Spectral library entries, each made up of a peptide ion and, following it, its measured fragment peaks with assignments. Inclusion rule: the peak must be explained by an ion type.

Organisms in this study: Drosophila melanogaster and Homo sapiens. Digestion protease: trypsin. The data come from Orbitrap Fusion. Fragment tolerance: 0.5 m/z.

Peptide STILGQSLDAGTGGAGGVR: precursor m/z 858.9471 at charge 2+
284.08: 100 b3-H2O
917.33: 78 y11
1117.46: 67 y13
731.28: 61 y9
175.08: 58 y1
802.14: 47 y10
674.37: 43 y8
444.25: 38 a5
918.29: 36 y11 13C
687.33: 33 b7
1030.34: 33 y12
302.11: 31 b3
387.17: 30 a4
171.06: 26 b2-H2O
669.20: 26 b7-H2O
732.34: 24 y9 13C
454.17: 22 b5-H2O
Match confidence: 0.99